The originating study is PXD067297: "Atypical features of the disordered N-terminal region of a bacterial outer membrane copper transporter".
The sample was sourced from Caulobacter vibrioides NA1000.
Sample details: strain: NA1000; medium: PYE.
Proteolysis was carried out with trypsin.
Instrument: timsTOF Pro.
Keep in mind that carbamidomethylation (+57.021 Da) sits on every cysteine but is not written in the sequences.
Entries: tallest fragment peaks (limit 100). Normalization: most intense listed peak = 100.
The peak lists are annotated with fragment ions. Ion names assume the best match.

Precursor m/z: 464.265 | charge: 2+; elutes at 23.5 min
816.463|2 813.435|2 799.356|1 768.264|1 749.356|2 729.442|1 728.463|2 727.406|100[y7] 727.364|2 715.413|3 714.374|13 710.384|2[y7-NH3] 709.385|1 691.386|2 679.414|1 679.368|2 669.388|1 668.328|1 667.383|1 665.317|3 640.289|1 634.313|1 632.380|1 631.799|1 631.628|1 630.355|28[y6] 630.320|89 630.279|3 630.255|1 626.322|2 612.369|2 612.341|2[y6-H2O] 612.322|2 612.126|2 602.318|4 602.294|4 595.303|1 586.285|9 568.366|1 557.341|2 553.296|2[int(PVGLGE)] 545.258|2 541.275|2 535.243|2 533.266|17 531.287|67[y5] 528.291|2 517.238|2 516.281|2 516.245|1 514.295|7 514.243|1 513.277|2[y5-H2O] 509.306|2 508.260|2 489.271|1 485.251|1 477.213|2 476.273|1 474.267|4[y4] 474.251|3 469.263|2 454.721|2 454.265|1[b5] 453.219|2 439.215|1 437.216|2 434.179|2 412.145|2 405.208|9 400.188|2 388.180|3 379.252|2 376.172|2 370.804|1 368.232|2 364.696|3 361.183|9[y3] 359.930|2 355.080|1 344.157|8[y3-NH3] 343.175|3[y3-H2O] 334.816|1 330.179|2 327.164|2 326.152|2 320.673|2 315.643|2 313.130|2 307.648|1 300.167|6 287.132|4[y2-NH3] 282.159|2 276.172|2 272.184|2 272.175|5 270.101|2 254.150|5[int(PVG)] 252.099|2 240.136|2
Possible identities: {"TVPVGLGER": "99%"}
Modified residues: none
Calculated monoisotopic mass: 926.5185 Da
Matched intensity: 45%
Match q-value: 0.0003
Stretches of unproven order: T1-V2, G7-R9